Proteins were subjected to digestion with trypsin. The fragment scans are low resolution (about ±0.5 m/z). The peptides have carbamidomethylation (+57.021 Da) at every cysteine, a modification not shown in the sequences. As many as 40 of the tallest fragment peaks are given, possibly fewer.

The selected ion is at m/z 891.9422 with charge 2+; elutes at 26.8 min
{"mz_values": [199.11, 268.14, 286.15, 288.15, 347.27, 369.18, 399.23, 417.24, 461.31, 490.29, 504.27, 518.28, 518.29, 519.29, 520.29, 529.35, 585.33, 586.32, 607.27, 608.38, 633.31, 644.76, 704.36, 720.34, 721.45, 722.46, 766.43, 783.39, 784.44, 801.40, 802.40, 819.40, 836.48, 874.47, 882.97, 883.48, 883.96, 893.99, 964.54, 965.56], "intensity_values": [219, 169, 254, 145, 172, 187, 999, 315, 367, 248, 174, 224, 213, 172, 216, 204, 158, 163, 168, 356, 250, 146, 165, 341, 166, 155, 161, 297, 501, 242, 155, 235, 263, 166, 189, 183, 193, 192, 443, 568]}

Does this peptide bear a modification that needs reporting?
No modification to report.

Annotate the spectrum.
347.27 y3+ +SLK, 461.31 y4+ +N, 608.38 y5+ +F, 721.45 y6+ +L, 836.48 y7+ +D, 964.54 y8+ +Q, 417.24 b4+, 518.28 b5+ +T, 633.31 b6+ +D, 720.34 b7+ +S, 819.40 b8+ +V, 199.11 b2-H2O+, 286.15 b3-H2O+, 399.23 b4-H2O+, 801.40 b8-H2O+, 490.29 a5+, 882.97 prec-H2O++, 802.40 b8-H2O+ M+1

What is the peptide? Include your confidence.
1. DTSLTDSVQDLFNSLK - firm, 99%